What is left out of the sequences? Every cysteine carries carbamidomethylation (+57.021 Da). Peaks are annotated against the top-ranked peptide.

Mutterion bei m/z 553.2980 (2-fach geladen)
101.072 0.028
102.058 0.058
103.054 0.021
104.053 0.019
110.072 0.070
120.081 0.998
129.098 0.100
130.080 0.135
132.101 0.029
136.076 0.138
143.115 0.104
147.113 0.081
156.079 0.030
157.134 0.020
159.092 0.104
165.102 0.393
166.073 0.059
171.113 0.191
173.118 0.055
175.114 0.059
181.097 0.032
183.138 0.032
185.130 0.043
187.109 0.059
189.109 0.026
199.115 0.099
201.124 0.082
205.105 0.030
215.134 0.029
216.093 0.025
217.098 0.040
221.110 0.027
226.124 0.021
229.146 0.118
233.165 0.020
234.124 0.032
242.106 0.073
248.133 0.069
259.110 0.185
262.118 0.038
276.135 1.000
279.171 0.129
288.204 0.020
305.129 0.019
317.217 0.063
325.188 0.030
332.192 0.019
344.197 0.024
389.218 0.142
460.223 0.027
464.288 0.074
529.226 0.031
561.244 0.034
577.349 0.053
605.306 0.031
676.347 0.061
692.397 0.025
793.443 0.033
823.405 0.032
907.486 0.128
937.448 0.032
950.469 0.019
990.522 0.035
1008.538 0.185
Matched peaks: y1 +K 147.11, y3 +GL 317.22, y4 +F 464.29, y6 +DI 692.40, y7 +T 793.44, y8 +N 907.49, y9 +T 1008.54, b5 529.23, y9-H2O 990.52, b2-H2O 181.10, a2 171.11, immonium F 120.08
Match: PTNTDIFGLK (confidence 98%)
Mods: none
Theoretical neutral mass: 1104.5815 Da
Mass error: -0.1 ppm
Intensity explained: 31%
Bond coverage: 8 of 9
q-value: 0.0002
Source protein: BPI fold-containing family A member 2 (BPIFA2, Q96DR5)
Species: Homo sapiens
Observed mass: 1104.581 Da
Peptide ends: one end was not made by the enzyme
Residues the ladder does not order: G8-L9

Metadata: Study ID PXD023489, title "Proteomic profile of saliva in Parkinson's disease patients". Taxon: Homo sapiens. The study asks whether the salivary proteome differs between Parkinson's disease patients and age- and sex-matched healthy controls, as a potential source of biomarkers. Saliva from 24 patients and 15 controls was analysed by label-free LC-MS/MS, and upstream regulators were predicted. The sample was digested using trypsin. Acquisition instrument: Q Exactive.